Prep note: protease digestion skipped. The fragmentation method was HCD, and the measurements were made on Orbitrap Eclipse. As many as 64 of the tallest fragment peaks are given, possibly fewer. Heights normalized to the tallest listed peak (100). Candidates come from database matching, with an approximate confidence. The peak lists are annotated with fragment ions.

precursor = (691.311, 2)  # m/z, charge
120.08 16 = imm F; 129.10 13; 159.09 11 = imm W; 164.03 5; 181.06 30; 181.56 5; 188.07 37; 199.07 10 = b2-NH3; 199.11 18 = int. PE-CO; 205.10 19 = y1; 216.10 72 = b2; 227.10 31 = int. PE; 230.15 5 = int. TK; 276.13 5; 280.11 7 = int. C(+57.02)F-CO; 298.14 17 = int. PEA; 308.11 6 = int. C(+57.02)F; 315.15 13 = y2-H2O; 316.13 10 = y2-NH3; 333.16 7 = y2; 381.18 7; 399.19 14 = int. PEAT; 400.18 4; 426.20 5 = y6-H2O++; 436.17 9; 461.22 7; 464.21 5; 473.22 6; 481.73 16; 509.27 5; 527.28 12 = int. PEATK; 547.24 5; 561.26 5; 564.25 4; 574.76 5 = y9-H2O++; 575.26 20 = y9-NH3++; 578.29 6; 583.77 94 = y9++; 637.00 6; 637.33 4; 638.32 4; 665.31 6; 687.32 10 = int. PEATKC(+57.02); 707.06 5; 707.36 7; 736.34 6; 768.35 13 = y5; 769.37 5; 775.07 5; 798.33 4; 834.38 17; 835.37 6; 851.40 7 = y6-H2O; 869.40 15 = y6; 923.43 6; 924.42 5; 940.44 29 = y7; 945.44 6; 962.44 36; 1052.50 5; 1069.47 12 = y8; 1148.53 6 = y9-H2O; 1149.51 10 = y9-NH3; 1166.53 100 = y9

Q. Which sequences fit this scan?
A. SQPEATKC(+57.02)FQW (0.99)

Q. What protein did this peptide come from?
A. Lactotransferrin (LTF, P02788), residues 31 to 41.

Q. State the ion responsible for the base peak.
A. Identity of m/z 1166.53: y9 - the last 9 residues (PEATKCFQW), charge 1+.

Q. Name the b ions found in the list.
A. b2.

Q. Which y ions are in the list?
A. y1, y2, y5, y6, y7, y8 and y9.